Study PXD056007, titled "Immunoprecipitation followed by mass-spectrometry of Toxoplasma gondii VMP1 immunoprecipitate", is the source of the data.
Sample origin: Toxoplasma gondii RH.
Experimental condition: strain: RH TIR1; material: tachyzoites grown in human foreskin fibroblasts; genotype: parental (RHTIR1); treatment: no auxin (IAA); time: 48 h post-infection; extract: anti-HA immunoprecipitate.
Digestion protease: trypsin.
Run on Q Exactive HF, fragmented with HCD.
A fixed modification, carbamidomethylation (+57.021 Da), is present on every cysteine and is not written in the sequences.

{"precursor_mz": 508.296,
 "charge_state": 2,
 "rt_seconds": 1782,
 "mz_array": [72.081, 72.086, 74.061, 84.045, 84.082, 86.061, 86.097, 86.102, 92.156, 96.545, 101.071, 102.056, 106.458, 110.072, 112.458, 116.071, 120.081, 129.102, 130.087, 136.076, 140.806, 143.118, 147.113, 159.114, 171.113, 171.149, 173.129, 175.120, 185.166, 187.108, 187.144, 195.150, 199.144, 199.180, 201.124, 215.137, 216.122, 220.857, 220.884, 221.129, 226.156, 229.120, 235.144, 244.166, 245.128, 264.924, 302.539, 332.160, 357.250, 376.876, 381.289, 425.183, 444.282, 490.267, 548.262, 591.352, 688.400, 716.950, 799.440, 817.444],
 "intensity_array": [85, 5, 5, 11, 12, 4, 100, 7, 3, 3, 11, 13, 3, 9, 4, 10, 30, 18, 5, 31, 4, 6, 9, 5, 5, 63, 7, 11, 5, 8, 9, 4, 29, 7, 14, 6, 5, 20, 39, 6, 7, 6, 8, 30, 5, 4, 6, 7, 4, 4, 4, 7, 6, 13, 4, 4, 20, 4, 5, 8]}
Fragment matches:
72.08 immonium V
84.05 immonium E-H2O
84.08 immonium K-NH3
86.10 immonium L/I
102.06 immonium E
120.08 immonium F
129.10 y1-H2O
130.09 y1-NH3
147.11 y1
171.15 a2
173.13 SL-CO internal
199.14 b2
201.12 SL internal
226.16 y2-H2O
229.12 VE internal
244.17 y2
245.13 PF internal
332.16 PFS internal
357.25 y3
444.28 y4
591.35 y5
688.40 y6
799.44 y7-H2O
817.44 y7
Leading candidate: VVEPFSLPK
Match probability: 0.99
Could also be: -
Mods: none
Elemental formula: C49H78N10O13
Share of listed intensity explained: 63%
Backbone bonds with an ion: 7 of 8
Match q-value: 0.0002
Order taken from the database: none